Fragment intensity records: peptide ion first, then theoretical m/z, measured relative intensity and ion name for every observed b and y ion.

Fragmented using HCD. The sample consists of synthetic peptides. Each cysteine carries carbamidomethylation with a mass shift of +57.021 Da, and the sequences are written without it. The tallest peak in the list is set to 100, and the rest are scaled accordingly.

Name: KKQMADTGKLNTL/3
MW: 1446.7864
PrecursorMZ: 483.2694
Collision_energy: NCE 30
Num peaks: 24
129.102 69 b2++
132.102 100 y1
233.150 54 y2
257.197 15 b2
294.170 13 b5++
347.193 6 y3
351.684 78 b6++
373.724 7 y7++
385.256 16 b3
402.208 18 b7++
494.766 28 b9++
516.296 16 b4
551.308 24 b10++
587.333 30 b5
608.329 49 b11++
645.393 75 y6
658.853 66 b12++
660.353 17 y12++
702.360 37 b6
746.441 50 y7
803.408 10 b7
860.429 7 b8
861.468 42 y8
932.505 8 y9

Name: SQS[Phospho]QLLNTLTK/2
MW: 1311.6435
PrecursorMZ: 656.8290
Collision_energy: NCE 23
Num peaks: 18
147.113 23 y1
216.098 86 b2
248.160 47 y2
361.245 16 y3
383.096 12 b3
462.292 36 y4
511.155 9 b4
576.335 89 y5
613.313 9 y10++
624.239 34 b5
689.419 100 y6
802.503 52 y7
851.366 15 b7
930.562 30 y8
952.414 5 b8
1065.498 7 b9
1097.560 99 y9
1166.545 8 b10

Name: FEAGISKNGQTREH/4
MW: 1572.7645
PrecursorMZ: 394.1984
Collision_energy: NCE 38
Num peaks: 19
156.077 100 y1
271.638 2 y4++
277.118 15 b2
285.119 6 y2
348.155 3 b3
364.178 6 y6++
421.199 10 y7++
441.220 9 y3
476.239 3 y13+++
485.247 14 y8++
528.763 27 y9++
542.268 30 y4
605.293 4 b6
613.815 5 y11++
670.327 11 y5
727.348 54 y6
841.391 74 y7
969.486 5 y8
1056.518 12 y9

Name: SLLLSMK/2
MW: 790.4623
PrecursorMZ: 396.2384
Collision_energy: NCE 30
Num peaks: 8
147.113 31 y1
201.123 45 b2
278.153 23 y2
314.207 22 b3
365.185 56 y3
478.269 44 y4
591.353 100 y5
704.438 4 y6

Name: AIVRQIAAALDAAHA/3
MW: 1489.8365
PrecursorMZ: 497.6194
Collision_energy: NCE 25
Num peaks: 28
185.128 27 b2
227.114 31 y2
284.197 3 b3
284.682 12 b5++
298.151 10 y3
299.153 22 y6++
334.672 10 y7++
341.224 22 b6++
369.188 23 y4
370.190 10 y8++
376.742 37 b7++
405.709 1 y9++
412.261 44 b8++
440.298 3 b4
447.780 20 b9++
484.215 100 y5
504.322 1 b10++
568.357 38 b5
597.299 80 y6
604.331 7 y12++
653.865 62 y13++
668.336 55 y7
681.441 38 b6
739.373 70 y8
752.478 45 b7
810.410 20 y9
823.515 44 b8
894.552 48 b9

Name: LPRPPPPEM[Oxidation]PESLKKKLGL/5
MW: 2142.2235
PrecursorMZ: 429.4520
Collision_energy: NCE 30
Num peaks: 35
132.102 7 y1
184.126 1 b3++
189.123 5 y2
211.144 18 b2
232.653 15 b4++
281.179 39 b5++
302.207 3 y3
329.705 43 b6++
343.750 3 y6++
367.245 5 b3
371.573 10 y10+++
378.232 14 b7++
420.585 1 y11+++
430.302 9 y4
442.753 28 b8++
443.808 12 y8++
464.298 11 b4
495.950 2 y13+++
508.329 8 y9++
516.271 2 b9++
528.301 3 y14+++
556.856 100 y10++
558.397 14 y5
561.351 4 b5
630.373 9 y11++
658.404 2 b6
686.492 7 y6
694.895 3 y12++
743.421 14 y13++
791.947 2 y14++
799.576 2 y7
884.499 1 b8
886.608 8 y8
1015.651 3 y9
1112.704 3 y10

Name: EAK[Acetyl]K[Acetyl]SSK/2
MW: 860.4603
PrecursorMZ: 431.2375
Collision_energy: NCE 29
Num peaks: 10
147.113 28 y1
201.087 1 b2
234.145 27 y2
321.177 75 y3
331.198 36 y5++
366.716 11 y6++
371.193 4 b3
491.282 100 y4
661.388 37 y5
732.425 8 y6

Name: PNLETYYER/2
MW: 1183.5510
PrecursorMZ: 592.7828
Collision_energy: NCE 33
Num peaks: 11
175.119 21 y1
212.103 100 b2
304.162 7 y2
325.187 24 b3
454.230 9 b4
467.225 17 y3
630.288 27 y4
731.336 82 y5
860.378 68 y6
973.463 71 y7
1087.505 58 y8

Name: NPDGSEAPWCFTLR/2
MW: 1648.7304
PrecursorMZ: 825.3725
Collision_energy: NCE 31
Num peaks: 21
175.119 6 y1
212.103 10 b2
288.203 2 y2
327.130 3 b3
384.151 4 b4
389.251 5 y3
471.183 2 b5
490.245 8 y7++
525.763 3 y8++
536.319 6 y4
600.226 4 b6
671.263 7 b7
696.350 11 y5
768.351 9 y13++
882.429 7 y6
979.482 100 y7
1050.519 35 y8
1179.562 14 y9
1266.594 10 y10
1323.615 25 y11
1438.642 10 y12